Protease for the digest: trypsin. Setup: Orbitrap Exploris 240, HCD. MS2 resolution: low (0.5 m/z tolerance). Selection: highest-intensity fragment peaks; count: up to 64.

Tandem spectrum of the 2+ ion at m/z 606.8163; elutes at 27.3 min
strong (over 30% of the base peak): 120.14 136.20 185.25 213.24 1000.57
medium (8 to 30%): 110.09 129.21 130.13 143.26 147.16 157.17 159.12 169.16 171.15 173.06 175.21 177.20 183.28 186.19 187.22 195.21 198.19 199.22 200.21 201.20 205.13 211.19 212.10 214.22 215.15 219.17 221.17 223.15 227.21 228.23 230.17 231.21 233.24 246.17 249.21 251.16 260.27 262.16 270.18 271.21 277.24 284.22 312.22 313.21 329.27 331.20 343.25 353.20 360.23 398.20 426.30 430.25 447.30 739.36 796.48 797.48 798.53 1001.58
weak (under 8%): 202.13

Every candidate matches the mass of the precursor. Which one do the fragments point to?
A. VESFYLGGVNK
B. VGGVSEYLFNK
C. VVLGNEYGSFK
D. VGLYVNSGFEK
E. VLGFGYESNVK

E, which is VLGFGYESNVK. Number of matched b and y ions: 4 for A, 4 for B, 3 for C, 4 for D and 10 for E.

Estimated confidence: 99%
Peak assignments:
185.25 a2
136.20 imm(Y)
120.14 imm(F)
1000.57 y9
213.24 b2
796.48 y7
447.30 y4
270.18 b3
1001.58 y9+i
147.16 y1
360.23 y3
343.25 y3-NH3
797.48 y7+i
739.36 y6
430.25 y4-NH3
195.21 b2-H2O
246.17 y2